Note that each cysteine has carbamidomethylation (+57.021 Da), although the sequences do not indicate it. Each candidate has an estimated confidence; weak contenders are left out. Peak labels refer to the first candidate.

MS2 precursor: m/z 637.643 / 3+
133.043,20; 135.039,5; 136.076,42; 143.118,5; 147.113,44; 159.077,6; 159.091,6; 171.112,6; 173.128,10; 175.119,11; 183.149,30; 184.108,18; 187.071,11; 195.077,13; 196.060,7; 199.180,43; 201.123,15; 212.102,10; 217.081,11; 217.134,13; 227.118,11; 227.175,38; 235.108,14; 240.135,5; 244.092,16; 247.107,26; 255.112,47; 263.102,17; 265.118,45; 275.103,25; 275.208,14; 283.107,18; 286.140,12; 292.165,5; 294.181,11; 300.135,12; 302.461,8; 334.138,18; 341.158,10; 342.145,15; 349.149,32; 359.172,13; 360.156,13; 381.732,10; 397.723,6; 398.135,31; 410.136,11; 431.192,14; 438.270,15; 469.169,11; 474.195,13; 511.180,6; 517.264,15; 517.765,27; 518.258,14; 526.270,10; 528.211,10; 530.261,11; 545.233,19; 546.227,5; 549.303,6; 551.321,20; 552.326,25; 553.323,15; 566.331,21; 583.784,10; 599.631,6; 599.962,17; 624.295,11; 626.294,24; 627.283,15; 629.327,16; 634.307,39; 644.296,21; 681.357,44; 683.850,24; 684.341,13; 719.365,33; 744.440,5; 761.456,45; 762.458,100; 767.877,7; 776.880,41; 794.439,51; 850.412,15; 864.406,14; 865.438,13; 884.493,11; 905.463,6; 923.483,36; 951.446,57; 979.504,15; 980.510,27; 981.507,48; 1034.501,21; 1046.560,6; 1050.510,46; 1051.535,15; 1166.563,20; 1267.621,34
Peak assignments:
  147.113 y1+
  275.208 y2+
  438.270 y3+
  566.331 y4+
  681.357 y5+
  794.439 y6+
  397.723 y6++
  923.483 y7+
  1051.535 y8+
  526.270 y8++
  1166.563 y9+
  583.784 y9++
  1267.621 y10+
  634.307 y10++
  683.850 y11++
  719.365 y12++
  776.880 y13++
  850.412 y14++
  599.631 y15+++
  212.102 b2+
  359.172 b3+
  474.195 b4+
  545.233 b5+
  644.296 b6+
  549.303 y4-NH3+
  905.463 y7-H2O+
  1034.501 y8-NH3+
  517.264 y8-H2O++
  517.765 y8-NH3++
  767.877 y13-H2O++
  195.077 b2-NH3+
  341.158 b3-H2O+
  342.145 b3-NH3+
  528.211 b5-NH3+
  626.294 b6-H2O+
  627.283 b6-NH3+
  184.108 a2+
  286.140 internal-DAV
  334.138 internal-FDA
  360.156 internal-PFD
  431.192 internal-PFDA
  530.261 internal-PFDAV
  136.076 immonium Y
Putative peptide: NPFDAVTDQELDQYKK (confidence 99%)
Elemental formula: C84H127N21O30 | Monoisotopic mass: 1909.9058 Da | Matched intensity: 43% | Bond coverage: 15 of 15 | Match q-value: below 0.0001 | Residues the ladder does not order: none

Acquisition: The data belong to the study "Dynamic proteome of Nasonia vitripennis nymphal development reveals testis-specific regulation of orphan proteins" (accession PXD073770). Species of origin: Nasonia vitripennis. Proteomic profiling of heads, legs and testes of Nasonia vitripennis males across four successive pupal stages (white, red-eyed white, bicolor, black nymph), with a focus on testis differentiation. Each tissue and stage was sampled as three independent pools of 64 wasps. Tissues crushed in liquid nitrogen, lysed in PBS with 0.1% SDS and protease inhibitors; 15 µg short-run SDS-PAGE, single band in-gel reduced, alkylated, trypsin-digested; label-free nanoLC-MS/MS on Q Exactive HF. enzyme=trypsin. Instrument of acquisition: Q Exactive HF.